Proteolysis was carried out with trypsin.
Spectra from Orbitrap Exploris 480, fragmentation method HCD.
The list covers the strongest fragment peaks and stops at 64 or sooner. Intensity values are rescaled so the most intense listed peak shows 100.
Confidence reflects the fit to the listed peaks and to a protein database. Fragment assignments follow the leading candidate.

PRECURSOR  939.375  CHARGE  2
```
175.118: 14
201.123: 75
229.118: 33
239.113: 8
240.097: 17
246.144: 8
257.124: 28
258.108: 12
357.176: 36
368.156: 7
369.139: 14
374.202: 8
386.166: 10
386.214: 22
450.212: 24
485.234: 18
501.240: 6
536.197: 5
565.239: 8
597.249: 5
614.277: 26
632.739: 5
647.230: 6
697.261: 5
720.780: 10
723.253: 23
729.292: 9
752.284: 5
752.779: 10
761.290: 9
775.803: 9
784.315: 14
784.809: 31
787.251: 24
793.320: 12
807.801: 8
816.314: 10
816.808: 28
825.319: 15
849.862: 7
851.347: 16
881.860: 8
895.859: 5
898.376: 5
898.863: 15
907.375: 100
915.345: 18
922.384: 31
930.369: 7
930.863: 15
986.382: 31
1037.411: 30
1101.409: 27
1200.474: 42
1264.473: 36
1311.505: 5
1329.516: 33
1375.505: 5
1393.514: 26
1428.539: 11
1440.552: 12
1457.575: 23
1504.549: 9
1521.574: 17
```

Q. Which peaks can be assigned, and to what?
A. 175.118 y1+, 450.212 y3+, 565.239 y4+, 787.251 y5+, 915.345 y6+, 986.382 y7+, 1101.409 y8+, 1264.473 y9+, 632.739 y9++, 1393.514 y10+, 697.261 y10++, 1521.574 y11+, 761.290 y11++, 825.319 y12++, 881.860 y13++, 229.118 b2+, 357.176 b3+, 485.234 b4+, 614.277 b5+, 1428.539 b11+, 386.214 y3-CH4SO+, 501.240 y4-CH4SO+, 723.253 y5-CH4SO+, 851.347 y6-CH4SO+, 922.384 y7-CH4SO+, 1037.411 y8-CH4SO+, 1200.474 y9-CH4SO+, 1329.516 y10-CH4SO+, 1375.505 y10-H2O+, 1457.575 y11-CH4SO+, 1504.549 y11-NH3+, 729.292 y11-CH4SO++, 752.284 y11-H2O++, 752.779 y11-NH3++, 793.320 y12-CH4SO++, 816.314 y12-H2O++, 816.808 y12-NH3++, 849.862 y13-CH4SO++, 597.249 b5-NH3+, 201.123 a2+, 907.375 precursor-CH4SO++, 930.369 precursor-H2O++, 930.863 precursor-NH3++, 240.097 internal QE-H2O, 257.124 internal QQ, 258.108 internal QE, 368.156 internal QQE-H2O, 386.166 internal QQE, 536.197 internal QEYD

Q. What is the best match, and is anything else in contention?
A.
#1 DIQQEYDAKC(cys)DQM(ox)R (prob. 90%)

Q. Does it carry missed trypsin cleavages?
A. 1; cleavage was missed after K9.

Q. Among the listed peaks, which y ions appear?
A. y1, y3, y4, y5, y6, y7, y8, y9, y10, y11, y12 and y13.